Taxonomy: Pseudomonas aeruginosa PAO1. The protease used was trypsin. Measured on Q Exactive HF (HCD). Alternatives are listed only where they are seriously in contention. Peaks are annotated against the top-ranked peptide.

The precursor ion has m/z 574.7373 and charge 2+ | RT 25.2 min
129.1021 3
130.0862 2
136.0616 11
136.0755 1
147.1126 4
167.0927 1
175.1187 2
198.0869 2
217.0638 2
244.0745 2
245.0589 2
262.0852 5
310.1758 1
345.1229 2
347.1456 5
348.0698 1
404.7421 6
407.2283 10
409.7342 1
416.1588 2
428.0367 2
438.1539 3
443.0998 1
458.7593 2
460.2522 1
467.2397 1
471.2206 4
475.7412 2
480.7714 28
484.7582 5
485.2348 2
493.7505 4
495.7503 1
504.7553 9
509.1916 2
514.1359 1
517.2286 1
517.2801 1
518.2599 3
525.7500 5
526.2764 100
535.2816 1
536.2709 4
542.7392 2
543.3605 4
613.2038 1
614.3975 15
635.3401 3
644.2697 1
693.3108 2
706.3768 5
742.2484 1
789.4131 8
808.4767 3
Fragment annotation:
147.1126: y1
310.1758: y2
407.2283: y3
536.2709: y4
635.3401: y5
706.3768: y6
262.0852: b2
443.0998: b3
514.1359: b4
613.2038: b5
742.2484: b6
129.1021: y1-18
130.0862: y1-17
518.2599: y4-18
789.4131: y7-98
198.0869: b2-64
244.0745: b2-18
245.0589: b2-17
345.1229: b3-98
416.1588: b4-98
644.2697: b6-98
525.7500: prec-98^2+
542.7392: prec-64^2+
136.0755: imm. Y
Proposed sequence: M(+15.99)NT(+79.97)AVEPYK (0.99)
Precursor mass error: -1.8 ppm | Taxon: Pseudomonas aeruginosa | Measured neutral mass: 1147.460 Da